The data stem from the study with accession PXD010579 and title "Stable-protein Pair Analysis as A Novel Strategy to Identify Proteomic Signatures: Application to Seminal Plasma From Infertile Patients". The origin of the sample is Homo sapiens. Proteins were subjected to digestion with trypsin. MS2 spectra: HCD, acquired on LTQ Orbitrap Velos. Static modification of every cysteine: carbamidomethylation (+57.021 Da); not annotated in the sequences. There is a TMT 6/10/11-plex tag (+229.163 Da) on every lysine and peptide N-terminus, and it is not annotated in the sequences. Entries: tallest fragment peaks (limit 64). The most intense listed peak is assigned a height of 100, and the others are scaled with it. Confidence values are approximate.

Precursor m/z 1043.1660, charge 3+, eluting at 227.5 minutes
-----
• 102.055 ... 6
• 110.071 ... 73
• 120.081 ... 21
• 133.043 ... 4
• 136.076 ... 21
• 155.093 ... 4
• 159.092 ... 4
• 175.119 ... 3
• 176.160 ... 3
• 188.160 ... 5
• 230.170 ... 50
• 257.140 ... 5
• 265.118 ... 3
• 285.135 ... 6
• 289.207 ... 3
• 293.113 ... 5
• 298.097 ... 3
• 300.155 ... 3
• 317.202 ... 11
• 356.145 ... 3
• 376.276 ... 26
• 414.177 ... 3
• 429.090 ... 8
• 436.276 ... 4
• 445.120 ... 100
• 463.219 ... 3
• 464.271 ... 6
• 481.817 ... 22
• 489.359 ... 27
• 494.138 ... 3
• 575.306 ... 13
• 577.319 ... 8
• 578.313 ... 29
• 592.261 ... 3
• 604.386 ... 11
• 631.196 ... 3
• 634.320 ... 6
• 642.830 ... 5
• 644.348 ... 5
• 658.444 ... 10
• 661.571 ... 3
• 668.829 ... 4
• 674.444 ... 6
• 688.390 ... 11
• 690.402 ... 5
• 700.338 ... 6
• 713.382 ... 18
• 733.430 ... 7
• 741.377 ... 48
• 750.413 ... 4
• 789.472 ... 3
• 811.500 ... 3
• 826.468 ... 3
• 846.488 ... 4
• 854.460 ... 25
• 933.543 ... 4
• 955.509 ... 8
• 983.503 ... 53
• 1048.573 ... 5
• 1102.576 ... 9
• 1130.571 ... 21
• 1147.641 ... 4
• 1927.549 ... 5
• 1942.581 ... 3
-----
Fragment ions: {"376.276": "y1", "489.359": "y2", "604.386": "y3", "733.430": "y4", "933.543": "y6", "1048.573": "y7", "1147.641": "y8", "317.202": "b1", "464.271": "b2", "578.313": "b3", "741.377": "b4", "854.460": "b5", "983.503": "b6", "1130.571": "b7", "634.320": "b8(2+)", "289.207": "a1", "436.276": "a2", "713.382": "a4", "826.468": "a5", "955.509": "a6", "1102.576": "a7", "257.140": "int(FH-CO)", "285.135": "int(FH)", "298.097": "int(HC)", "414.177": "int(EFH)", "494.138": "int(CSMD)", "102.055": "Imm-E", "110.071": "Imm-H", "120.081": "Imm-F", "133.043": "Imm-C(cam)", "136.076": "Imm-Y", "230.170": "cleaved tag"}
ID: SFNYIEFHCSMDGYVDSIEDLK
Confidence in the match: 99%
Modified residues: only the fixed ones; Molecular formula: C134[13C]8H209N29[15N]2O44S2; Explained intensity: 66%; Protein: Epididymal secretory protein E3-beta (EDDM3B, P56851); Residues: 119-140; Taxon: Homo sapiens; Neutral mass: 3126.476 Da